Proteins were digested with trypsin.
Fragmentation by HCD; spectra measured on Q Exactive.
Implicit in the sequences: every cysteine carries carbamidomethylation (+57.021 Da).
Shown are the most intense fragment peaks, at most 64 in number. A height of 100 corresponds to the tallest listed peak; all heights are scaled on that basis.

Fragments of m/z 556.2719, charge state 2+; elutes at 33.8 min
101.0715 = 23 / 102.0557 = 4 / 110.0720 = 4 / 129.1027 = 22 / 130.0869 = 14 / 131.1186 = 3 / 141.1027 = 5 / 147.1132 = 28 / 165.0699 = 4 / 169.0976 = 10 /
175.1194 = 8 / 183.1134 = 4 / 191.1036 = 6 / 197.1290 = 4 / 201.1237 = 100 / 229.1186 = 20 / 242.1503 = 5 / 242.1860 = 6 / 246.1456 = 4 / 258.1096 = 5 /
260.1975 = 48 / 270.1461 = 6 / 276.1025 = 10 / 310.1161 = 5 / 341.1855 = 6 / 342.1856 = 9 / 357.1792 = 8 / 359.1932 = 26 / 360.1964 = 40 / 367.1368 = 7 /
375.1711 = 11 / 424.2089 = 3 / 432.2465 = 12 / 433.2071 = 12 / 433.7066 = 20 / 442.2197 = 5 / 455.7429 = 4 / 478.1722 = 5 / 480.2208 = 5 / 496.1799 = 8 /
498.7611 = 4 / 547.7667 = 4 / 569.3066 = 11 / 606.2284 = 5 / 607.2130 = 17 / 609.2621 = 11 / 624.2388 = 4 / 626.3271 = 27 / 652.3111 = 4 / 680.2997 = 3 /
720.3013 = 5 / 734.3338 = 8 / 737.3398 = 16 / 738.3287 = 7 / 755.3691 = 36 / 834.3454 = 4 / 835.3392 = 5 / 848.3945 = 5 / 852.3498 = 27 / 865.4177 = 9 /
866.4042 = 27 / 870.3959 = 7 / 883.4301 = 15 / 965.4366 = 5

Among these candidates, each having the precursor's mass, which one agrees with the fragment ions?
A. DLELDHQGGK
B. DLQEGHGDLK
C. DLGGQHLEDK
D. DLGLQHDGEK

B, namely DLQEGHGDLK. b and y ions matched in the spectrum: 6 for A, 14 for B, 6 for C and 6 for D.

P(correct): 0.99
Fragment ions: {"147.1132": "y_1", "260.1975": "y_2", "432.2465": "y_4", "569.3066": "y_5", "626.3271": "y_6", "755.3691": "y_7", "883.4301": "y_8", "442.2197": "y_8++", "498.7611": "y_9++", "229.1186": "b_2", "357.1792": "b_3", "680.2997": "b_6", "852.3498": "b_8", "965.4366": "b_9", "129.1027": "y_1-H2O", "130.0869": "y_1-NH3", "242.1860": "y_2-H2O", "865.4177": "y_8-H2O", "866.4042": "y_8-NH3", "433.7066": "y_8-NH3++", "720.3013": "b_7-NH3", "834.3454": "b_8-H2O", "201.1237": "a_2", "652.3111": "a_6", "242.1503": "internal LQ", "258.1096": "internal QE", "310.1161": "internal HGD", "367.1368": "internal GHGD", "101.0715": "immonium Q", "102.0557": "immonium E", "110.0720": "immonium H"}